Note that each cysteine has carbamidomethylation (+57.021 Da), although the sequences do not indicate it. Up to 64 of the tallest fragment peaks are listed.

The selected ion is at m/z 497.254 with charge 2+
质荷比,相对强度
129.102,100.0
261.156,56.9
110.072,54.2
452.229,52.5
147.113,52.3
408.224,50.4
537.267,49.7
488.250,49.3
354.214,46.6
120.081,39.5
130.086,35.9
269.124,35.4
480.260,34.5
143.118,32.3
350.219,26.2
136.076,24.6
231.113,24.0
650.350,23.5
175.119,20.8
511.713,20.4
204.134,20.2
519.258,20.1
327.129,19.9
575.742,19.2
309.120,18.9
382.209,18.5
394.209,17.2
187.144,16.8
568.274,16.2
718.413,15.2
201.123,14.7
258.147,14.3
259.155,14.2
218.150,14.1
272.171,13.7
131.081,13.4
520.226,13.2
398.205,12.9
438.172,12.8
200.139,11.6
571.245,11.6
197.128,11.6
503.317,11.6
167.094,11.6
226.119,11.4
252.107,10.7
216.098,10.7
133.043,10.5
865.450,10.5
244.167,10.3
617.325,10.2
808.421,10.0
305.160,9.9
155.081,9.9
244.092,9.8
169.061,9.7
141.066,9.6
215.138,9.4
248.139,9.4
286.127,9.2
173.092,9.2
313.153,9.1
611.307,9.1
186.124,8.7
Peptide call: QGGTIEFGGK (almost certain, 99%)
Mods: none | Formula: C43H68N12O15 | Explained intensity: 42% | Cleavages seen: 8 of 9 | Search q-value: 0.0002
Annotation:
120.081	immonium F
129.102	y1-H2O
130.086	y1-NH3
147.113	y1
169.061	b2-NH3
186.124	y2-H2O
204.134	y2
216.098	GGT internal
261.156	y3
327.129	b4-NH3
408.224	y4
488.250	precursor-H2O++
519.258	y5-H2O
537.267	y5
568.274	b6-H2O
650.350	y6
808.421	y8
865.450	y9

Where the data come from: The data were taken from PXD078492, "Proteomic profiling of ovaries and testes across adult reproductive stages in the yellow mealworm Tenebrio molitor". Biological source: Tenebrio molitor. Experimental condition: material: ovary; time: 1 days post-eclosion. The digesting enzyme was trypsin. MS instrument: Q Exactive HF | fragmentation: HCD.